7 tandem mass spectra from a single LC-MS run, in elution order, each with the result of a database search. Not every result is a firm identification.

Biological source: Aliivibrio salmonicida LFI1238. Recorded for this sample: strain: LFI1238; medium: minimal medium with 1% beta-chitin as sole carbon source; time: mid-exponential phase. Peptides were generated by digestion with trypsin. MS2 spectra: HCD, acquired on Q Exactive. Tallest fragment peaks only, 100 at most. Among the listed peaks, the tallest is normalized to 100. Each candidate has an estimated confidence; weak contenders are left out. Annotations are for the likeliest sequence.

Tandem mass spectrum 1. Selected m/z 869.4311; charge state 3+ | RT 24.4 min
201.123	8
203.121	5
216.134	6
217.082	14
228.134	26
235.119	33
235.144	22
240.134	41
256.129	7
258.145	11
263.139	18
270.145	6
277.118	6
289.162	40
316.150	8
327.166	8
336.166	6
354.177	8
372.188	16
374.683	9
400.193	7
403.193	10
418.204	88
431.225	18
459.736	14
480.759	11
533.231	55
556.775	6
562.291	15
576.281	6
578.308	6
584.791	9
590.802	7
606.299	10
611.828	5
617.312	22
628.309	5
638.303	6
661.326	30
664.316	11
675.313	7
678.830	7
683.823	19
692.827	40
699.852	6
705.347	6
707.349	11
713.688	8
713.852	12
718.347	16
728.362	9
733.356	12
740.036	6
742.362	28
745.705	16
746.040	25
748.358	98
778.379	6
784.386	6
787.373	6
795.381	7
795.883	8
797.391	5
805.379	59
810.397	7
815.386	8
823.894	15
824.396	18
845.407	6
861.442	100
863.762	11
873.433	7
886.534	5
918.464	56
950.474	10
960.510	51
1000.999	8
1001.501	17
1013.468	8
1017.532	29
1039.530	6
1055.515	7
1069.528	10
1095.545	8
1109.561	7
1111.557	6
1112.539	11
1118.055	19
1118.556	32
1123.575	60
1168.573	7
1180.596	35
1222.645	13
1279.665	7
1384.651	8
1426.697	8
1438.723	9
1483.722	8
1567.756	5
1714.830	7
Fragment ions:
| m/z | ion |
|---|---|
| 289.162 | y3 |
| 418.204 | y4 |
| 533.231 | y5 |
| 661.326 | y6 |
| 748.358 | y7 |
| 374.683 | y7++ |
| 861.442 | y8 |
| 431.225 | y8++ |
| 960.510 | y9 |
| 480.759 | y9++ |
| 1123.575 | y10 |
| 562.291 | y10++ |
| 1222.645 | y11 |
| 611.828 | y11++ |
| 1438.723 | y13 |
| 1567.756 | y14 |
| 784.386 | y14++ |
| 1714.830 | y15 |
| 950.474 | y16++ |
| 1000.999 | y17++ |
| 1069.528 | y18++ |
| 1118.055 | y19++ |
| 258.145 | b3 |
| 372.188 | b4 |
| 606.299 | b6 |
| 707.349 | b7 |
| 354.177 | b7++ |
| 1039.530 | b9 |
| 1168.573 | b10 |
| 584.791 | b10++ |
| 628.309 | b11++ |
| 1384.651 | b12 |
| 692.827 | b12++ |
| 1483.722 | b13 |
| 742.362 | b13++ |
| 823.894 | b14++ |
| 873.433 | b15++ |
| 400.193 | y4-H2O |
| 240.134 | b3-H2O |
| 576.281 | b10-NH3++ |
| 683.823 | b12-H2O++ |
| 733.356 | b13-H2O++ |
| 815.386 | b14-NH3++ |
| 578.308 | a6 |
| 863.762 | p-NH3+++ |
| 201.123 | internal SI |
| 216.134 | internal SK |
| 217.082 | internal ES |
| 228.134 | internal IN |
| 235.119 | internal PH |
| 235.144 | internal VY-CO |
| 263.139 | internal VY |
| 277.118 | internal FE |
| 316.150 | internal SEV |
| 336.166 | internal PHT |
| 797.391 | internal PHTK[Carbamidomethyl]FE |
| 824.396 | b14++ isotope |
| 1001.501 | y17++ isotope |
| 1118.556 | y19++ isotope |
Peptide matches:
#1 GSINPHTK[Carbamidomethyl]FESEVYVLSKDEGGR (very likely)
Taxon: Aliivibrio salmonicida

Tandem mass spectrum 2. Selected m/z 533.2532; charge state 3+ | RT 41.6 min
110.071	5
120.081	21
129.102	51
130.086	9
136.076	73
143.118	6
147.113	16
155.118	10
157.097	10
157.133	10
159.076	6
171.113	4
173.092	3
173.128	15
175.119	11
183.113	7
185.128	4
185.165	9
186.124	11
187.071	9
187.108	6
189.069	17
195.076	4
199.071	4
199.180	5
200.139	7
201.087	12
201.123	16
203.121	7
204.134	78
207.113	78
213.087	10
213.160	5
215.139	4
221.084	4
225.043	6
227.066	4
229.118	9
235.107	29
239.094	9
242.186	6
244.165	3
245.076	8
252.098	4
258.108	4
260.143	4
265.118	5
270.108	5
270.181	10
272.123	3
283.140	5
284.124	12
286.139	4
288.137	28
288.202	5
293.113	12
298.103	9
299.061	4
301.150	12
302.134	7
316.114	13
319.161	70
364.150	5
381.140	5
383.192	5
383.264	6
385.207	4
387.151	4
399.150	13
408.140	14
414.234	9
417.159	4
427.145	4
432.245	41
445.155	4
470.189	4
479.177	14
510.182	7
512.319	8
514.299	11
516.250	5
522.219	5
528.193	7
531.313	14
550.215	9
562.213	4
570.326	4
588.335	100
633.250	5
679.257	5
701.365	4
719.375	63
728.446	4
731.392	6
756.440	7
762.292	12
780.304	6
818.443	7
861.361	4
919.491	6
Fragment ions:
| m/z | ion |
|---|---|
| 147.113 | y1 |
| 204.134 | y2 |
| 319.161 | y3 |
| 432.245 | y4 |
| 531.313 | y5 |
| 588.335 | y6 |
| 719.375 | y7 |
| 818.443 | y8 |
| 919.491 | y9 |
| 235.107 | b2 |
| 364.150 | b3 |
| 479.177 | b4 |
| 550.215 | b5 |
| 679.257 | b6 |
| 780.304 | b7 |
| 129.102 | y1-H2O |
| 130.086 | y1-NH3 |
| 186.124 | y2-H2O |
| 187.108 | y2-NH3 |
| 301.150 | y3-H2O |
| 302.134 | y3-NH3 |
| 414.234 | y4-H2O |
| 762.292 | b7-H2O |
| 861.361 | b8-H2O |
| 207.113 | a2 |
| 522.219 | a5 |
| 157.097 | internal GV |
| 159.076 | internal DA-CO |
| 173.092 | internal AE-CO |
| 173.128 | internal TV-CO |
| 183.113 | internal TV-H2O |
| 185.165 | internal VI-CO |
| 187.071 | internal DA |
| 189.069 | internal MG |
| 201.087 | internal AE |
| 201.123 | internal TV |
| 213.160 | internal VI |
| 227.066 | internal ED-H2O |
| 229.118 | internal IN[Deamidated] |
| 245.076 | internal ED |
| 265.118 | internal YE-CO |
| 270.181 | internal GVI |
| 286.139 | internal IN[Deamidated]G |
| 288.137 | internal VMG |
| 293.113 | internal YE |
| 298.103 | internal EDA-H2O |
| 316.114 | internal EDA |
| 385.207 | internal GVIN[Deamidated] |
| 408.140 | internal YED |
| 417.159 | internal DAET |
| 445.155 | internal EDAE |
| 136.076 | immonium Y |
Peptide matches:
#1 AYEDAETVMGVIN[Deamidated]GK (near certain)
Taxon: Aliivibrio salmonicida

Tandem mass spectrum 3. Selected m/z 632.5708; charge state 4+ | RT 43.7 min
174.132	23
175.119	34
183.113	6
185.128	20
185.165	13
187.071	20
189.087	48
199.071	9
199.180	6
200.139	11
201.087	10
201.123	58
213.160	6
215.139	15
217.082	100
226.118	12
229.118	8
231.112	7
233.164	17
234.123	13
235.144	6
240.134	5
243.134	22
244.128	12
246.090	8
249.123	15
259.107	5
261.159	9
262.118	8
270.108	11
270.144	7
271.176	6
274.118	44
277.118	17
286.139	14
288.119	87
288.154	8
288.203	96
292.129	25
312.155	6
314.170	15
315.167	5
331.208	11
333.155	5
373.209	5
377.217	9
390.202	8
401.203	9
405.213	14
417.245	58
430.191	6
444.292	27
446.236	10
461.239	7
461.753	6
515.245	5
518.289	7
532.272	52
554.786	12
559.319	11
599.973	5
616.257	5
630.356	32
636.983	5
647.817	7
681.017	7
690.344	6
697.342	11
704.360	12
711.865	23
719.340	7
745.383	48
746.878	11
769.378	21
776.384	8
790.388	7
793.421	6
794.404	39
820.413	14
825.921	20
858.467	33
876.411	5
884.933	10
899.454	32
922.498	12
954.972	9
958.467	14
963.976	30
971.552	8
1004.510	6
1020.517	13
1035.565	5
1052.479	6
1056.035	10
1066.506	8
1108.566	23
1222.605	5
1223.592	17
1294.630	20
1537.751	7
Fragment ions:
| m/z | ion |
|---|---|
| 175.119 | y1 |
| 288.203 | y2 |
| 417.245 | y3 |
| 532.272 | y4 |
| 794.404 | y6 |
| 922.498 | y7 |
| 461.753 | y7++ |
| 1108.566 | y9 |
| 554.786 | y9++ |
| 1223.592 | y10 |
| 1294.630 | y11 |
| 647.817 | y11++ |
| 711.865 | y12++ |
| 1537.751 | y13 |
| 769.378 | y13++ |
| 825.921 | y14++ |
| 899.454 | y15++ |
| 599.973 | y15+++ |
| 963.976 | y16++ |
| 1020.517 | y17++ |
| 1056.035 | y18++ |
| 704.360 | y18+++ |
| 776.384 | y20+++ |
| 201.123 | b2 |
| 288.154 | b3 |
| 271.176 | y2-NH3 |
| 515.245 | y4-NH3 |
| 954.972 | y16-H2O++ |
| 183.113 | b2-H2O |
| 270.144 | b3-H2O |
| 270.108 | internal SEA-H2O |
| 288.119 | internal SEA |
| 314.170 | internal EAL |
| 315.167 | internal DKA |
| 390.202 | internal LEF |
| 401.203 | internal LSEA |
| 430.191 | internal DKAD |
| 461.239 | internal ALEF |
Peptide matches:
#1 SLSEALEFIDKADGEKYVN[Deamidated]EIR (near certain)
Taxon: Aliivibrio salmonicida

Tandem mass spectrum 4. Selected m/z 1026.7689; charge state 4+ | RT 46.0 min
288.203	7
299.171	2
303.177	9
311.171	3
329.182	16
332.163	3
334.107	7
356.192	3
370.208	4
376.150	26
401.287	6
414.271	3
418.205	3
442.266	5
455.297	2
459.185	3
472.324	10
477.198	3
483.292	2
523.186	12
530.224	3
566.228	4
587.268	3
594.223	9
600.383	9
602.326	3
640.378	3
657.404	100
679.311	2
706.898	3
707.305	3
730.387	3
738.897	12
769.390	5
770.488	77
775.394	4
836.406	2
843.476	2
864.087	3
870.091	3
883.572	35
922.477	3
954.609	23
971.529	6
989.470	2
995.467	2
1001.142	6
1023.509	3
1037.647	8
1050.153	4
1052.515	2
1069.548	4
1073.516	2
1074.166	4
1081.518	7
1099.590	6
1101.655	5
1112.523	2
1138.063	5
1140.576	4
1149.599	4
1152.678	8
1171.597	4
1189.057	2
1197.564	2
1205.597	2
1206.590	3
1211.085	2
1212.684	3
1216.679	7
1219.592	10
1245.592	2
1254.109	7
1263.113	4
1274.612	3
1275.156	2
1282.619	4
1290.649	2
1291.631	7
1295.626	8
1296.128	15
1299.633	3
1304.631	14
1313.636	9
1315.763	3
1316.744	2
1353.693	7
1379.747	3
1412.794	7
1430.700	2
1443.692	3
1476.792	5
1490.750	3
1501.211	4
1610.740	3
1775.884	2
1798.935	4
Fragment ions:
| m/z | ion |
|---|---|
| 288.203 | y2 |
| 401.287 | y3 |
| 472.324 | y4 |
| 600.383 | y5 |
| 657.404 | y6 |
| 770.488 | y7 |
| 883.572 | y8 |
| 954.609 | y9 |
| 1216.679 | y11 |
| 1379.747 | y12 |
| 1476.792 | y13 |
| 738.897 | y13++ |
| 329.182 | b3 |
| 442.266 | b4 |
| 922.477 | b8 |
| 1069.548 | b9 |
| 1140.576 | b10 |
| 1353.693 | b12 |
| 1490.750 | b13 |
| 1775.884 | b16 |
| 1081.518 | b19++ |
| 1138.063 | b20++ |
| 1219.592 | b21++ |
| 1263.113 | b22++ |
| 1313.636 | b23++ |
| 1443.692 | b25++ |
| 1501.211 | b26++ |
| 1001.142 | b26+++ |
| 1050.153 | b27+++ |
| 455.297 | y4-NH3 |
| 640.378 | y6-NH3 |
| 1037.647 | y10-CH4SO |
| 1152.678 | y11-CH4SO |
| 1412.794 | y13-CH4SO |
| 706.898 | y13-CH4SO++ |
| 730.387 | y13-NH3++ |
| 311.171 | b3-H2O |
| 1052.515 | b9-NH3 |
| 1211.085 | b21-NH3++ |
| 1254.109 | b22-H2O++ |
| 1304.631 | b23-H2O++ |
| 414.271 | a4 |
| 299.171 | internal IGQ |
| 332.163 | internal M[Oxidation]AL |
| 334.107 | internal DM[Oxidation]A |
| 356.192 | internal NLQ |
| 370.208 | internal IGQA |
| 376.150 | internal PYD |
| 477.198 | internal TPYD |
| 523.186 | internal PYDM[Oxidation] |
| 594.223 | internal PYDM[Oxidation]A |
| 707.305 | internal PYDM[Oxidation]AL |
Peptide matches:
#1 TLNLQNTHFANVHGLDRDDLYSTPYDM[Oxidation]ALIGQALIR at M+2 (near certain)
Taxon: Aliivibrio salmonicida

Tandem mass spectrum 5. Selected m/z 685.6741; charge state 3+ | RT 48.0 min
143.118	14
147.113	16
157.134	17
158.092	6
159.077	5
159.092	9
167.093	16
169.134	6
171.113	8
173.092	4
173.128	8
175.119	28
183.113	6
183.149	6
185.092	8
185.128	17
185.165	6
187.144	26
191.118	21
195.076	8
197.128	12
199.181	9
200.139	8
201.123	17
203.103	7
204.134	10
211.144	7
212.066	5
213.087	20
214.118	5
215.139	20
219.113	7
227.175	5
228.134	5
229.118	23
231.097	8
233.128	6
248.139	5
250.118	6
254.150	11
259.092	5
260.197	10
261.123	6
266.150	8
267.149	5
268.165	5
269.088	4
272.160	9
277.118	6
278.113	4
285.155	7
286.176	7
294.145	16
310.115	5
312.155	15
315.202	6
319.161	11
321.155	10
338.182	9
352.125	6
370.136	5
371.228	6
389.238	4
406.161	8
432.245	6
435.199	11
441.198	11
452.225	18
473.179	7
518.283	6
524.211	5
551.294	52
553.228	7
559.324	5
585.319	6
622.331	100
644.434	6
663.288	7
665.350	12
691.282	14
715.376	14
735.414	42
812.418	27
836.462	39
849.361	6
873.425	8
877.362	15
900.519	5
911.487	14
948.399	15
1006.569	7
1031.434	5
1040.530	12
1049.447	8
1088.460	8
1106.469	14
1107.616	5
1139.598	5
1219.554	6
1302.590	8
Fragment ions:
| m/z | ion |
|---|---|
| 175.119 | y1 |
| 338.182 | y2 |
| 452.225 | y3 |
| 551.294 | y4 |
| 622.331 | y5 |
| 735.414 | y6 |
| 836.462 | y7 |
| 1006.569 | y9 |
| 1107.616 | y10 |
| 219.113 | b2 |
| 691.282 | b5 |
| 877.362 | b6 |
| 948.399 | b7 |
| 1049.447 | b8 |
| 1106.469 | b9 |
| 1219.554 | b10 |
| 158.092 | y1-NH3 |
| 321.155 | y2-NH3 |
| 435.199 | y3-NH3 |
| 1031.434 | b8-H2O |
| 1088.460 | b9-H2O |
| 1302.590 | b11-H2O |
| 191.118 | a2 |
| 663.288 | a5 |
| 254.150 | internal TGL-H2O |
| 268.165 | internal TLA-H2O |
| 272.160 | internal TGL |
| 285.155 | internal AVN |
| 286.176 | internal TLA |
| 473.179 | internal YDH[Carbamidomethyl] |
| 159.092 | immonium W |
Peptide matches:
#1 AFYDH[Carbamidomethyl]WATGLTLAVNYR (toss-up)
#2 [Carbamidomethyl]-AFYDHWATGLTLAVNYR (long shot)
#3 AFYD[Carbamidomethyl]HWATGLTLAVNYR (long shot)

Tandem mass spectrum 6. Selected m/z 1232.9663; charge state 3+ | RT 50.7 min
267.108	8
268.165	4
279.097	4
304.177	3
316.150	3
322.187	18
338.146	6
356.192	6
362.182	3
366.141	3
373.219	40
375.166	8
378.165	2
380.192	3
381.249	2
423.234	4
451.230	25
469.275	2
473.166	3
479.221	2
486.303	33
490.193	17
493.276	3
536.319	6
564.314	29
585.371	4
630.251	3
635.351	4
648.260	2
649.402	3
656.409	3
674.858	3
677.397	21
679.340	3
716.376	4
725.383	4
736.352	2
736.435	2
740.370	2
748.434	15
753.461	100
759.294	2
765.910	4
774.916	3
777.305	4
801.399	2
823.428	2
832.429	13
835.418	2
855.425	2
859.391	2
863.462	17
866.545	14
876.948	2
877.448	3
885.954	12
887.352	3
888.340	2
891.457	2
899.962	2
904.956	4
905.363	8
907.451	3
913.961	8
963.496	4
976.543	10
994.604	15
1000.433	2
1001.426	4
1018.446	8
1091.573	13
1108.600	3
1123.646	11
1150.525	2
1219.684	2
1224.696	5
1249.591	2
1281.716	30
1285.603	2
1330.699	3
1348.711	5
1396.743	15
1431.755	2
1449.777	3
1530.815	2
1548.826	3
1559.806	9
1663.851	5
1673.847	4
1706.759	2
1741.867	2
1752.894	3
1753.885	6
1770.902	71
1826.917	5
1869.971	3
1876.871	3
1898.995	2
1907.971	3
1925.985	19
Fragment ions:
| m/z | ion |
|---|---|
| 373.219 | y3 |
| 486.303 | y4 |
| 585.371 | y5 |
| 656.409 | y6 |
| 753.461 | y7 |
| 866.545 | y8 |
| 994.604 | y9 |
| 1123.646 | y10 |
| 1224.696 | y11 |
| 1281.716 | y12 |
| 1396.743 | y13 |
| 1559.806 | y14 |
| 1673.847 | y15 |
| 1770.902 | y16 |
| 885.954 | y16++ |
| 1869.971 | y17 |
| 322.187 | b3 |
| 451.230 | b4 |
| 564.314 | b5 |
| 677.397 | b6 |
| 748.434 | b7 |
| 863.462 | b8 |
| 976.543 | b9 |
| 1091.573 | b10 |
| 1348.711 | b12 |
| 674.858 | b12++ |
| 725.383 | b13++ |
| 1548.826 | b14 |
| 774.916 | b14++ |
| 1663.851 | b15 |
| 832.429 | b15++ |
| 1826.917 | b16 |
| 913.961 | b16++ |
| 1925.985 | b17 |
| 963.496 | b17++ |
| 356.192 | y3-NH3 |
| 469.275 | y4-NH3 |
| 736.435 | y7-NH3 |
| 1752.894 | y16-H2O |
| 1753.885 | y16-NH3 |
| 876.948 | y16-H2O++ |
| 877.448 | y16-NH3++ |
| 304.177 | b3-H2O |
| 1330.699 | b12-H2O |
| 1431.755 | b13-H2O |
| 716.376 | b13-H2O++ |
| 1530.815 | b14-H2O |
| 765.910 | b14-H2O++ |
| 823.428 | b15-H2O++ |
| 904.956 | b16-H2O++ |
| 1907.971 | b17-H2O |
| 423.234 | a4 |
| 536.319 | a5 |
| 649.402 | a6 |
| 267.108 | internal HE |
| 268.165 | internal PAV |
| 279.097 | internal DY |
| 316.150 | internal TVD |
| 338.146 | internal AHE |
| 362.182 | internal HEL-H2O |
| 375.166 | internal PNY |
| 378.165 | internal VDY |
| 380.192 | internal HEL |
| 381.249 | internal IPAV |
| 490.193 | internal PNYD |
| 493.276 | internal HELL |
| 648.260 | internal PNYDGT |
Peptide matches:
#1 IAHELLADLDKETVDYVPNYDGTEQIPAVLPTR at M+1 (near certain)
Taxon: Aliivibrio salmonicida

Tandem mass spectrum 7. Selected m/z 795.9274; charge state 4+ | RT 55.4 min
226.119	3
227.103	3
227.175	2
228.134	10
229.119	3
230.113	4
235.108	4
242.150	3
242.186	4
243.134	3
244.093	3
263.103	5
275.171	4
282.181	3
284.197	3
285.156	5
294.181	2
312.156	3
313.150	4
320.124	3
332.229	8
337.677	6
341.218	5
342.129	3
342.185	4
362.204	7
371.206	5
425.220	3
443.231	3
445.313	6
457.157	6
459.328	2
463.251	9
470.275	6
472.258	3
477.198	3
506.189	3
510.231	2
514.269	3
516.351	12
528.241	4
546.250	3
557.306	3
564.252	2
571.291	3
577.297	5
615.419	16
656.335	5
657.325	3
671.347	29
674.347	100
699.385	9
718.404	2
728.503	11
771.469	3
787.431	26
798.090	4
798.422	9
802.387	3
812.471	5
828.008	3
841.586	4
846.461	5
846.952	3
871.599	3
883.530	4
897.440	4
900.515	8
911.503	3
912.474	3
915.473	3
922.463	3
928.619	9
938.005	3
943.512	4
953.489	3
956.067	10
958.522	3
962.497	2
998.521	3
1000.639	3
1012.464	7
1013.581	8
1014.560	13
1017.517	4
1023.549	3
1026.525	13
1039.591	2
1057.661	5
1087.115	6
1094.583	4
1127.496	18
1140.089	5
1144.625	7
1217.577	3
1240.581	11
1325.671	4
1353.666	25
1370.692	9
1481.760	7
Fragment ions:
| m/z | ion |
|---|---|
| 275.171 | y3 |
| 362.204 | y4 |
| 463.251 | y5 |
| 577.297 | y6 |
| 674.347 | y7 |
| 337.677 | y7++ |
| 787.431 | y8 |
| 900.515 | y9 |
| 1014.560 | y10 |
| 371.206 | b3 |
| 470.275 | b4 |
| 557.306 | b5 |
| 671.347 | b6 |
| 897.440 | b8 |
| 1012.464 | b9 |
| 1127.496 | b10 |
| 564.252 | b10++ |
| 1240.581 | b11 |
| 1353.666 | b12 |
| 1481.760 | b13 |
| 962.497 | b17++ |
| 1026.525 | b19++ |
| 1140.089 | b21++ |
| 798.090 | b22+++ |
| 656.335 | y7-H2O |
| 657.325 | y7-NH3 |
| 953.489 | b17-H2O++ |
| 1017.517 | b19-H2O++ |
| 1325.671 | a12 |
| 227.103 | internal PE |
| 227.175 | internal IL |
| 228.134 | internal IN |
| 229.119 | internal DI |
| 230.113 | internal TAG |
| 242.150 | internal AGI |
| 242.186 | internal LK |
| 285.156 | internal GIN |
| 313.150 | internal PNT |
| 341.218 | internal INL |
| 342.129 | internal PED |
| 342.185 | internal PIM |
| 443.231 | internal PIMT |
| 457.157 | internal PEDD |
| 514.269 | internal PIMTA |
| 528.241 | internal PNTSGA |
| 571.291 | internal PIMTAG |
| 798.422 | b22+++ isotope |
Peptide matches:
#1 RVDVSNPEDDILKPIMTAGINLLPNTSGAK at M+2 (near certain)
Taxon: Aliivibrio salmonicida